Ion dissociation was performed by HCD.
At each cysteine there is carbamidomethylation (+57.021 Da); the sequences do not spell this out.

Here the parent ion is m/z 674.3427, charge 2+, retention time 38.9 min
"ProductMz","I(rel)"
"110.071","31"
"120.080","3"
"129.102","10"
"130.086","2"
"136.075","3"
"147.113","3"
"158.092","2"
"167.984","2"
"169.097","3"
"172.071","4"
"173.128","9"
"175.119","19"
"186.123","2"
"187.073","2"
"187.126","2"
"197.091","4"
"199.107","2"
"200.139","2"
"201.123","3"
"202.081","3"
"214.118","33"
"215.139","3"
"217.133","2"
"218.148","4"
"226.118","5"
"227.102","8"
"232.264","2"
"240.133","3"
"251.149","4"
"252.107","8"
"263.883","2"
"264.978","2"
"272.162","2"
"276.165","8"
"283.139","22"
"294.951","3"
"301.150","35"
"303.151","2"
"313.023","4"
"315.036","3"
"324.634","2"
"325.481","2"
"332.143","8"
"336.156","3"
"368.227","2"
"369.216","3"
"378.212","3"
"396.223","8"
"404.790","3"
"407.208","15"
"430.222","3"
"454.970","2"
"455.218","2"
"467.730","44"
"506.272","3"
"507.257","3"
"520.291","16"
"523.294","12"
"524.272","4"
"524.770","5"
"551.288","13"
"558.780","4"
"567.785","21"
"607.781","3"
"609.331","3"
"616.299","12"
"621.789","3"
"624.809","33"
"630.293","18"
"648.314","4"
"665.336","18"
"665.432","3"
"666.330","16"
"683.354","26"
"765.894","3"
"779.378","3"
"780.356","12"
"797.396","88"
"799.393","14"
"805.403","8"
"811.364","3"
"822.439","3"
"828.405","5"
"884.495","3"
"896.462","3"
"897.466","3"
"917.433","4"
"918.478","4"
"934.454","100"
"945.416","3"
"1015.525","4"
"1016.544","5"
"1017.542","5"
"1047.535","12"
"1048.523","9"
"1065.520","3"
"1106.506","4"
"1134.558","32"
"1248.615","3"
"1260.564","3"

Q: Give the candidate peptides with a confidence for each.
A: VNSLHNYIMTR [high]

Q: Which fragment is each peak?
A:
* 110.071 = Imm-H
* 136.075 = Imm-Y
* 158.092 = y1-NH3
* 173.128 = internal SL-CO
* 175.119 = y1
* 186.123 = a2
* 197.091 = b2-NH3
* 201.123 = internal SL
* 202.081 = internal NS
* 214.118 = b2
* 251.149 = internal LH
* 252.107 = internal HN
* 276.165 = y2
* 283.139 = b3-H2O
* 301.150 = b3
* 396.223 = b4-H2O
* 407.208 = y3
* 467.730 = y7++
* 520.291 = y4
* 523.294 = a5
* 524.272 = y8++
* 524.770 = y8++ isotope
* 551.288 = b5
* 558.780 = y9-H2O++
* 567.785 = y9++
* 616.299 = y10-NH3++
* 624.809 = y10++
* 648.314 = b6-NH3
* 665.336 = b6
* 666.330 = y5-NH3
* 683.354 = y5
* 779.378 = y6-H2O
* 797.396 = y6
* 811.364 = b7-NH3
* 828.405 = b7
* 917.433 = y7-NH3
* 934.454 = y7
* 1047.535 = y8
* 1134.558 = y9
* 1248.615 = y10

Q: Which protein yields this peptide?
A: Gamma-tubulin complex component 5 (TUBGCP5, Q96RT8), residues 894 to 904.

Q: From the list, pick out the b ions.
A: b2, b3, b5, b6 and b7.